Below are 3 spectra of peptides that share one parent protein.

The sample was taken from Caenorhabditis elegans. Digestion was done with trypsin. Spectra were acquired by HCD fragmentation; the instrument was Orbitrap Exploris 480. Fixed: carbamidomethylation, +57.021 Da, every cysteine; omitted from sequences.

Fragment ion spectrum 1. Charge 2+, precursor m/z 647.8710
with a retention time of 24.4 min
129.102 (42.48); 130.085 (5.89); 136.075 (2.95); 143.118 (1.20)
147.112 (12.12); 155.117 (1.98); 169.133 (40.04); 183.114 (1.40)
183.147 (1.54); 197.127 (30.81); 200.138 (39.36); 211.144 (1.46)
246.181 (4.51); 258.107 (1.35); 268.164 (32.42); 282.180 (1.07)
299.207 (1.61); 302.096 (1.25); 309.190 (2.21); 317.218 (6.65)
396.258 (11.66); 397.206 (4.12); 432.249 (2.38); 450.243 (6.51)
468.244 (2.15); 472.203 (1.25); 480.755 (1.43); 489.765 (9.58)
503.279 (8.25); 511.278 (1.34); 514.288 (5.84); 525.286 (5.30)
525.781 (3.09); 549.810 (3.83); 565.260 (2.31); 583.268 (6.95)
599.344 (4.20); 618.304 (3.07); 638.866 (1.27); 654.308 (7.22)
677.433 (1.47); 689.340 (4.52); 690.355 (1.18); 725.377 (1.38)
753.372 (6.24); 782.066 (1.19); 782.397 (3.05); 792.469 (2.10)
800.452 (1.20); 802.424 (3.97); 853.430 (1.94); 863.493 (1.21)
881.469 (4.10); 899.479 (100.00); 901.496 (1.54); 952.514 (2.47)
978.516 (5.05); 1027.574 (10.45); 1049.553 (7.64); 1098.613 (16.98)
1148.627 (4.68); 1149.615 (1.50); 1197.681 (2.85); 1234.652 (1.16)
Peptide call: PVAKPLADADAVK
Confidence: 99%
Peak labels: {"129.102": "y1-18", "130.085": "y1-17", "147.112": "y1", "169.133": "a2", "183.147": "internal PL-28", "197.127": "b2", "200.138": "internal AK", "211.144": "internal PL", "246.181": "y2", "258.107": "internal ADA", "268.164": "b3", "282.180": "internal PLA", "299.207": "y3-18", "302.096": "internal DAD", "317.218": "y3", "396.258": "b4", "397.206": "internal PLAD", "432.249": "y4", "450.243": "y9^2", "468.244": "internal PLADA", "480.755": "b10-18^2", "489.765": "b10^2", "503.279": "y5", "514.288": "y10^2", "525.286": "b11^2", "549.810": "y11^2", "583.268": "internal PLADAD", "599.344": "y12^2", "618.304": "y6", "638.866": "prec-18^2", "677.433": "b7", "689.340": "y7", "792.469": "b8", "802.424": "y8", "863.493": "b9", "881.469": "y9-18", "899.479": "y9", "978.516": "b10", "1027.574": "y10", "1049.553": "b11", "1098.613": "y11", "1148.627": "b12", "1197.681": "y12"}

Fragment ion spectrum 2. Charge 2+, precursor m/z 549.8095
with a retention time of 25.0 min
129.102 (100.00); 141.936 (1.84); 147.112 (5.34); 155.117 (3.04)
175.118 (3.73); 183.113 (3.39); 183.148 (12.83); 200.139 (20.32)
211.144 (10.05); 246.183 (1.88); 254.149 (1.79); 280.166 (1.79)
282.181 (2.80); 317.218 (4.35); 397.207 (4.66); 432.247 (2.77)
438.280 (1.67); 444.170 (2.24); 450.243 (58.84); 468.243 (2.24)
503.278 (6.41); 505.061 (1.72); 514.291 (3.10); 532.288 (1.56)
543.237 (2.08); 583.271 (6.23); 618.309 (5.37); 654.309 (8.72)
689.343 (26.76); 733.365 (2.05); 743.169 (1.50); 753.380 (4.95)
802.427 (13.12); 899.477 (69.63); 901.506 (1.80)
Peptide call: AKPLADADAVK
Confidence: 99%
Peak labels: {"129.102": "y1-18", "147.112": "y1", "183.113": "b2-17", "183.148": "internal PL-28", "200.139": "b2", "211.144": "internal PL", "246.183": "y2", "280.166": "b3-17", "282.181": "internal PLA", "317.218": "y3", "397.207": "internal PLAD", "432.247": "y4", "450.243": "y9^2", "468.243": "b10-17^2", "503.278": "y5", "514.291": "y10^2", "583.271": "internal PLADAD", "618.309": "y6", "689.343": "y7", "802.427": "y8", "899.477": "y9"}

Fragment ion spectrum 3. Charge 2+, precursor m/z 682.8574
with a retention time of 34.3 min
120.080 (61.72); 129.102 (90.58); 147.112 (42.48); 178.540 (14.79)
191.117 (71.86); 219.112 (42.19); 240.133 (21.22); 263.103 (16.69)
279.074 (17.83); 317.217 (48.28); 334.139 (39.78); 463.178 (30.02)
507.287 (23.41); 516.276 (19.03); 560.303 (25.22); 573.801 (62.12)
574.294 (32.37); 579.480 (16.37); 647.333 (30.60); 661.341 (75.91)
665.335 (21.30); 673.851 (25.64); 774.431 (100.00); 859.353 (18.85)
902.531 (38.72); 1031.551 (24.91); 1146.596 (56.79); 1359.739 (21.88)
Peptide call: AFDEKLTQDGLK
Confidence: 99%
Peak labels: {"120.080": "immonium F", "129.102": "y1-18", "147.112": "y1", "191.117": "a2", "219.112": "b2", "263.103": "internal FD", "317.217": "y3", "334.139": "b3", "463.178": "b4", "507.287": "y9-18^2", "560.303": "y5", "573.801": "y10^2", "647.333": "y11^2", "661.341": "y6", "673.851": "prec-18^2", "774.431": "y7", "902.531": "y8", "1146.596": "y10"}

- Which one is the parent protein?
  Protein disulfide-isomerase 2 (pdi-2, Q17770).

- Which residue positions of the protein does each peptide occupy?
  PVAKPLADADAVK (131-143), AKPLADADAVK (133-143), AFDEKLTQDGLK (211-222).

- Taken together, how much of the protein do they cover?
  25 of 493 amino acid residues (5%).